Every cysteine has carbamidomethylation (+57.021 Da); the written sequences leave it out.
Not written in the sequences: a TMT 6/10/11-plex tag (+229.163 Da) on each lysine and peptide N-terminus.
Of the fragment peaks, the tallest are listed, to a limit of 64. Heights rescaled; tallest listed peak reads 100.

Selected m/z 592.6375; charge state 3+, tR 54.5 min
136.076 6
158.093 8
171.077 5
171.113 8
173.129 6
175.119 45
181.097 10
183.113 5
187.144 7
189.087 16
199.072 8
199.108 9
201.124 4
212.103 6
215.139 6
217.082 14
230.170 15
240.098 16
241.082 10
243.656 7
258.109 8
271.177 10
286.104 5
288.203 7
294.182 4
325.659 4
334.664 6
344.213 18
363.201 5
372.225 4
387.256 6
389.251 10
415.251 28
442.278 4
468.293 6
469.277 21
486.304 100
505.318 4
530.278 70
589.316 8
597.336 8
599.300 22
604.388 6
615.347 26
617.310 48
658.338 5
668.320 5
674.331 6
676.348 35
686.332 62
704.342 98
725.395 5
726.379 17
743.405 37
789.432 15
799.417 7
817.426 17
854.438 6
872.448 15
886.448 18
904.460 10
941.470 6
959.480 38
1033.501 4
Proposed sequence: NADSSLSEQEPTLR
Chance of being right: 0.99
Competing matches: n/a
PTMs: only the fixed ones | Formula: C70[13C]4H123N20[15N]O29 | Error: +0.4 ppm | Intensity explained: 93% | Source protein: Eukaryotic translation initiation factor 3 subunit I (eIF3i, O02195) | Location: 129-142 | Neutral mass: 1774.891 Da
Labelled peaks:
y(1)-NH3	158.09
int PT-CO	171.11
int SL-CO	173.13
y(1)	175.12
int PT-H2O	181.10
int SL-H2O	183.11
int TL-CO	187.14
int SE-CO	189.09
int SE-H2O	199.07
int PT	199.11
int SL	201.12
int TL	215.14
int SE	217.08
intact tag	230.17
int EQ-H2O	240.10
y(4)^2	243.66
int EQ	258.11
y(2)-NH3	271.18
y(2)	288.20
b(1)	344.21
y(6)-H2O^2	363.20
y(3)-NH3	372.23
a(2)	387.26
y(3)	389.25
b(2)	415.25
y(4)-H2O	468.29
y(4)-NH3	469.28
y(4)	486.30
b(3)	530.28
a(4)	589.32
y(5)-H2O	597.34
b(4)-H2O	599.30
y(5)	615.35
b(4)	617.31
a(5)	676.35
b(5)-H2O	686.33
b(5)	704.34
y(6)-H2O	725.40
y(6)-NH3	726.38
y(6)	743.41
a(6)	789.43
b(6)-H2O	799.42
b(6)	817.43
y(7)-H2O	854.44
y(7)	872.45
b(7)-H2O	886.45
b(7)	904.46
y(8)-H2O	941.47
y(8)	959.48
b(8)	1033.50

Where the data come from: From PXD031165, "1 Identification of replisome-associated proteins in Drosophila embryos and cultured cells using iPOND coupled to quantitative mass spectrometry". The sample was sourced from Drosophila melanogaster. The sample: extract: iPOND streptavidin pull-down of EdU-labelled nascent chromatin; multiplexed conditions: EdU pulse and thymidine chase replicates. Peptides were produced with trypsin as the protease. Fragmented using HCD.